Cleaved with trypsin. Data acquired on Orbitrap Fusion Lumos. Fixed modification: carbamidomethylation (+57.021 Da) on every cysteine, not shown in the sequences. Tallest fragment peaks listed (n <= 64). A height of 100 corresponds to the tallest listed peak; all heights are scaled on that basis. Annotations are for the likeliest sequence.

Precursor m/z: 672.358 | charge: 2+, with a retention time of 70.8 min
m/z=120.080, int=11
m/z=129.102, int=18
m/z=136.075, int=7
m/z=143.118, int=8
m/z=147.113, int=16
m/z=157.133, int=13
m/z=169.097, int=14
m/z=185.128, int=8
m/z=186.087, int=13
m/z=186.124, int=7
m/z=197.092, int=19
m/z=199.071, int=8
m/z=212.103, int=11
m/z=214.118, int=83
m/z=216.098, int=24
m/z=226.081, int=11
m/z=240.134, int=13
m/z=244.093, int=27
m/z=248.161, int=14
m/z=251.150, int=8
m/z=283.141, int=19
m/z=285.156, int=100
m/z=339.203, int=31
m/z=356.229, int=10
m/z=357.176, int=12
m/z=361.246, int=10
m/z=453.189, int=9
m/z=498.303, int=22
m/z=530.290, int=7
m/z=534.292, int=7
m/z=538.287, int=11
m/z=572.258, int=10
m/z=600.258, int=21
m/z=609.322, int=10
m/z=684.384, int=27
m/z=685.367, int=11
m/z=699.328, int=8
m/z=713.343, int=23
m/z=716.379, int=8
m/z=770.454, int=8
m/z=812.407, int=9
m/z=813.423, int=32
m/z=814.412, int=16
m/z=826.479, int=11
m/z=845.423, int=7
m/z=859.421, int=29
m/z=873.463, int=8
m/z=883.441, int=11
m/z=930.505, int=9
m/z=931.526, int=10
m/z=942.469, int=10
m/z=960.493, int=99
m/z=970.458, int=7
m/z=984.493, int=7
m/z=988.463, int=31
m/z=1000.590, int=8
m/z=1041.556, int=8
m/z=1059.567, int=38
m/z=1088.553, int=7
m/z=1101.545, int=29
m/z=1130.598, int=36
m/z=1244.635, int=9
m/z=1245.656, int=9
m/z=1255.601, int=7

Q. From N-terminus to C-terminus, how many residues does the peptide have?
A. It contains 11 residues.

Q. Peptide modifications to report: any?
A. No, nothing to report.

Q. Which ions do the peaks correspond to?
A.
285.156 b3
960.493 y7
214.118 b2
1059.567 y8
1130.598 y9
813.423 y6
684.384 y5
498.303 y4
600.258 FEWH internal
197.092 b2-NH3
129.102 y1-H2O
147.113 y1
248.161 y2
186.087 NA internal
120.080 F immonium
361.246 y3
453.189 EWH internal
1244.635 y10
251.150 HI internal
1041.556 y8-H2O
530.290 y8^2
186.124 a2

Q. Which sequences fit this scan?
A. VNAVFEWHITK
Confidence in the match: 99%
Alternatives: none close